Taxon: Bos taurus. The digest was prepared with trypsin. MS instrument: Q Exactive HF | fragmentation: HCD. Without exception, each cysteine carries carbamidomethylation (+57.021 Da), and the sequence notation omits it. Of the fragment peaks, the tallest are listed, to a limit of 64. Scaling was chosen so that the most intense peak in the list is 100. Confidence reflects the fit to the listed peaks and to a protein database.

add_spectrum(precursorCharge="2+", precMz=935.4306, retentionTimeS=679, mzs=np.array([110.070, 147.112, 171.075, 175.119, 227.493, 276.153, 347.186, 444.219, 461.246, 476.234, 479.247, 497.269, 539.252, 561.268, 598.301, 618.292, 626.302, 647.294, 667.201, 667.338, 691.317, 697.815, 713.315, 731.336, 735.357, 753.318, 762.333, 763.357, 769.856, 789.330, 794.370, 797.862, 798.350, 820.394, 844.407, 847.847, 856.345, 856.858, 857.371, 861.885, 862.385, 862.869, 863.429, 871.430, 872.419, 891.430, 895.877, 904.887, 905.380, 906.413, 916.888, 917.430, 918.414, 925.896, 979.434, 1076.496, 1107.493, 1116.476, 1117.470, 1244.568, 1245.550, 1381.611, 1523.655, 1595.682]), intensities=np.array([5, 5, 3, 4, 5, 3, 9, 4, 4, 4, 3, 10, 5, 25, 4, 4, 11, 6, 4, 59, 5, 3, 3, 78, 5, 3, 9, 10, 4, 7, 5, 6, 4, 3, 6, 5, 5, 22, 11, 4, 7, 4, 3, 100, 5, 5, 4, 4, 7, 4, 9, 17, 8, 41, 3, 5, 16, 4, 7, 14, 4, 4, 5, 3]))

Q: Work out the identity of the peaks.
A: 147.11: y1 +K, 276.15: y2 +E, 347.19: y3 +A, 476.23: y4 +E, 647.29: y6 +GN, 794.37: y7 +F, 979.43: y9 +GQ, 1107.49: y11 +GA, 1244.57: y12 +H, 1381.61: y13 +H, 691.32: y13 2+, 861.89: y17 2+, 626.30: b6, 763.36: b7 +H, 820.39: b8 +G, 891.43: b9 +A, 1076.50: b11 +GQ, 697.82: b14 2+ +FGN, 1523.66: b15 +E, 762.33: b15 2+, 797.86: b16 2+ +A, 862.39: b17 2+ +E, 905.38: y8-NH3, 753.32: b15-H2O 2+, 789.33: b16-NH3 2+, 598.30: a6, 110.07: Imm-H

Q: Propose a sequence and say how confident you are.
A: {"FGQGVHHGAGQFGNEAEK": "secure"}

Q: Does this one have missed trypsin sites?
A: No.

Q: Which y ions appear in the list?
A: y1, y2, y3, y4, y6, y7, y9, y11, y12, y13 and y17.

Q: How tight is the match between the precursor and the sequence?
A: Error in ppm: -4.7 (calculated m/z 935.4350).